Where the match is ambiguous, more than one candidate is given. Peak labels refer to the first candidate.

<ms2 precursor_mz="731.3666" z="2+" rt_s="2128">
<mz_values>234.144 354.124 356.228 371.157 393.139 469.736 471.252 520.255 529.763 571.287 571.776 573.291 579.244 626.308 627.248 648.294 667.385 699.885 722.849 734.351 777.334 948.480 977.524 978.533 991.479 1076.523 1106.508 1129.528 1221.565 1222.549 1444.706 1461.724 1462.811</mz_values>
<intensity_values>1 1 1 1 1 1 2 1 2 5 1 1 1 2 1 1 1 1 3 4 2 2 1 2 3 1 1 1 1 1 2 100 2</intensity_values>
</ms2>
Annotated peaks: 648.294 = y5 | 777.334 = y6 +E | 356.228 = b3 +KIN | 471.252 = b4 +D | 1129.528 = b10 | 722.849 = precursor-NH3++
Rank 1: KINDTIEEEGWK
Estimated confidence: 90%
Other candidates: none in contention
Formula: C64H100N16O23; Bonds covered: 5 of 11; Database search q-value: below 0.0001; Source protein: DUF3078 domain-containing protein (SAMN05444388_101769, A0A1M5HAW1); Position in protein: 36-47; Protein's organism: Flavobacterium johnsoniae; Measured neutral mass: 1460.719 Da; Order taken from the database: K1-N3, T5-I6, E8-G10, W11-K12

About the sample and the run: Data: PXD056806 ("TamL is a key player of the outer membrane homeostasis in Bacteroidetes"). Organism(s): Flavobacterium johnsoniae. Outer membrane or OMV proteins digested by FASP with trypsin; nanoLC (C18 Aurora 25 cm, 60 min gradient) on timsTOF Pro with DDA-PASEF. The sample: medium: CYE medium. Cleaved with trypsin. Acquisition was done on timsTOF Pro.